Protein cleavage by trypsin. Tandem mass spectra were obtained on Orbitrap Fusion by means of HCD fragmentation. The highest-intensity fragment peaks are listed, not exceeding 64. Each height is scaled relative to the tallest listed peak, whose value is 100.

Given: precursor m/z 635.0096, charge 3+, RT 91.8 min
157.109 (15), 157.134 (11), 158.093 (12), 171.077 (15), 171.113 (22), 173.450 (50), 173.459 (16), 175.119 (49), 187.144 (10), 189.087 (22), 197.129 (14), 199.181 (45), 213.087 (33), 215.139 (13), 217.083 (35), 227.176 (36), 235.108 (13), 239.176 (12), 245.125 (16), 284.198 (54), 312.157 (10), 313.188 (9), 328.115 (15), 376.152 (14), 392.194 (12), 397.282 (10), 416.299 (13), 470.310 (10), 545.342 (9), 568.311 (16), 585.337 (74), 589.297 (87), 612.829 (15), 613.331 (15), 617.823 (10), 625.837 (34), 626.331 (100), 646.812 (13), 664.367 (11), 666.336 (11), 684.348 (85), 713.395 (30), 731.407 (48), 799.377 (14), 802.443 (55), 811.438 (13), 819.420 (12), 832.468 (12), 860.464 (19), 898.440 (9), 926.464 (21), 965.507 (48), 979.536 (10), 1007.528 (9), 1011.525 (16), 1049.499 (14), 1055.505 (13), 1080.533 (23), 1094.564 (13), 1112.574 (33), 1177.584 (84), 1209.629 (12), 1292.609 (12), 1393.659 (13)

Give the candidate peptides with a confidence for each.
GLIILTDPDYAGEEIRK (prob. 0.99)

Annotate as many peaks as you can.
171.113 b2+; 284.198 b3+; 328.115 int DPD; 376.152 int PDY; 397.282 b4+; 416.299 y3+; 545.342 y4+; 589.297 y10++; 646.812 y11++; 713.395 y6-H2O+; 731.407 y6+; 802.443 y7+; 965.507 y8+; 1080.533 y9+; 1177.584 y10+; 1292.609 y11+; 1393.659 y12+
Probable second peptide in the scan: RTLVDQFFSR (2+, m/z 634.84): 175.119 y1+; 470.310 b4+; 585.337 b5+; 684.348 y5+; 799.377 y6+; 860.464 b7+; 898.440 y7+; 1007.528 b8+; 1011.525 y8+; 1094.564 b9+; 1112.574 y9+